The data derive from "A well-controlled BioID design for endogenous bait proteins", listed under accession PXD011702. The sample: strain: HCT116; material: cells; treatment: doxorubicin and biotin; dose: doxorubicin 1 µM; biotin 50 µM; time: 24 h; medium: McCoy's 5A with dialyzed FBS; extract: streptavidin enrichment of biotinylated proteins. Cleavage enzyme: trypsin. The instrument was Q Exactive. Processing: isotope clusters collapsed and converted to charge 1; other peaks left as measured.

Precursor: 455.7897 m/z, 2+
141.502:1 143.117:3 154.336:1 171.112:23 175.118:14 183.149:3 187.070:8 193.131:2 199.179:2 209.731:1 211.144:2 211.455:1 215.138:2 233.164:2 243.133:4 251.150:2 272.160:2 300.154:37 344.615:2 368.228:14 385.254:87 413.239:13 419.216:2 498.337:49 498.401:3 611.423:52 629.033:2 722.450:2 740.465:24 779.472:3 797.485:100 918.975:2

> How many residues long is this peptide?
A total of 8 residues.

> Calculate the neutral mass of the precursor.
That works out to 909.565 Da: (m/z − 1.00728) × 2.

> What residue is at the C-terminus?
That is arginine (R).

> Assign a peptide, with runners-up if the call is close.
LGELIPLR [almost certain]

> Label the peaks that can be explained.
a2 143.117
b2 171.112
y1 175.118
IP-CO internal 183.149
GE internal 187.070
IP internal 211.144
EL-CO internal 215.138
EL internal 243.133
a3 272.160
b3 300.154
y3-NH3 368.228
y3 385.254
b4 413.239
y4 498.337
y5 611.423
y6-H2O 722.450
y6 740.465
y7-H2O 779.472
y7 797.485

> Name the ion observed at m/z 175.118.
m/z: 175.118 | Ion: y1 | Description: the last residue (R), charge 1+

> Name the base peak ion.
The peak at m/z 797.485 comes from y7, that is, the last 7 residues (GELIPLR), charge 1+.

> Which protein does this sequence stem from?
Nuclear mitotic apparatus protein 1 (NUMA1, Q14980), residues 1406 to 1413.